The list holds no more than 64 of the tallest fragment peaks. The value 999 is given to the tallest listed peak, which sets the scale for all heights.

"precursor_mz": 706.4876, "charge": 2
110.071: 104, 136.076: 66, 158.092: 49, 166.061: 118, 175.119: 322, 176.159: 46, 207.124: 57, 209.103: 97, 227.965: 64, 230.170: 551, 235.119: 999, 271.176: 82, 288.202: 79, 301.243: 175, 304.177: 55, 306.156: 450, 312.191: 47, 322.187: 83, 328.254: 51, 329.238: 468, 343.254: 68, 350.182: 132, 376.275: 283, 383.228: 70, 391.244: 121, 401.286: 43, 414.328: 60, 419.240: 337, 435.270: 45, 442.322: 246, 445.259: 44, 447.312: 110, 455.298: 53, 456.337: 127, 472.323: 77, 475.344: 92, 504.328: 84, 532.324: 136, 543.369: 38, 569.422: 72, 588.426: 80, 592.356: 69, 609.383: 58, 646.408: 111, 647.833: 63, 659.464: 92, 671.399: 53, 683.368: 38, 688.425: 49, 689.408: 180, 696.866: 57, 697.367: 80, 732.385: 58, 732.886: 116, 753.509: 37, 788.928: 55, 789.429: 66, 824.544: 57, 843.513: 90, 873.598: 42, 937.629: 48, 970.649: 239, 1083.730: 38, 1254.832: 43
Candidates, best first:
#1 [+229.1629]-VIPTIALVK[+229.1629] (prob. 99%)
Mods: a TMT 6/10/11-plex tag on the N-terminus and a TMT 6/10/11-plex tag on K9
Chemical formula: C62[13C]8H124N12[15N]2O15
Error: +1.9 ppm
Share of listed intensity explained: 33%
Backbone bonds with an ion: 7 of 8
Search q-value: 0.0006
Source protein: Phosducin-like protein 3 (PhLP3, Q9VGV8)
Position in protein: 133-141
Species: Drosophila melanogaster
Order not fixed by the main ion series: T4-I5
Fragment ions:
230.170	cleaved tag
301.243	a1
312.191	int. IPT
329.238	b1
376.275	y1
383.228	int. PTIA
414.328	a2
442.322	b2
475.344	y2
588.426	y3
659.464	y4
753.509	b5
824.544	b6
873.598	y6
937.629	b7
970.649	y7
1083.730	y8

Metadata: Species sampled: Drosophila melanogaster. The sample: material: embryos; time: 18-24 h after egg laying; extract: anti-HA immunoprecipitation; mixed conditions: BRWD3-HA IP and Oregon-R control IP, 3 replicates each. The sample was digested using trypsin. The spectra come from Orbitrap Fusion, and fragmentation was by HCD.